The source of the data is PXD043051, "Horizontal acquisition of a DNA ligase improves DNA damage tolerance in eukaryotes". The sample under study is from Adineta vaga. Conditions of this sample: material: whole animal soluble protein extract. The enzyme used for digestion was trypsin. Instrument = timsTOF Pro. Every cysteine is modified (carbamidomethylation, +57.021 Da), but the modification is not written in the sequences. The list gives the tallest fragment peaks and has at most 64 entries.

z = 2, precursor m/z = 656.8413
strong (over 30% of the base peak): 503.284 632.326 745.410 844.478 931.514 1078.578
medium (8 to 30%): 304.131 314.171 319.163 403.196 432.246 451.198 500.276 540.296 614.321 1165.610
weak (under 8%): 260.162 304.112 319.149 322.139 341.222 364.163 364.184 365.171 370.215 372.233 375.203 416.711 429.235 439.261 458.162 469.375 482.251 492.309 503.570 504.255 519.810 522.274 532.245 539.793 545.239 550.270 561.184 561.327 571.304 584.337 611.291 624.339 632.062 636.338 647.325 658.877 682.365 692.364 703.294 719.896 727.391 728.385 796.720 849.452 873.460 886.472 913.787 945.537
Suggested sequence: FSFSVLEALN(deam)GK
Confidence: strong
Mods: deamidation on N10
Chemical formula: C61H93N13O19
Precursor mass error: -2.3 ppm
Share of listed intensity explained: 69%
Bond coverage: 9 of 11
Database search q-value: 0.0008
Residues the ladder does not order: N10-K12
Assigned peaks: {"internal SFS-18": 304.131, "internal LEA": 314.171, "y3": 319.163, "internal SFS": 322.139, "b3-18": 364.163, "internal SVLE": 429.235, "y4": 432.246, "b4-18": 451.198, "y5": 503.284, "y10^2": 539.793, "b5-18": 550.270, "y6-18": 614.321, "y6": 632.326, "y7-17": 728.385, "y7": 745.410, "y8": 844.478, "y9": 931.514, "y10": 1078.578, "y11": 1165.610}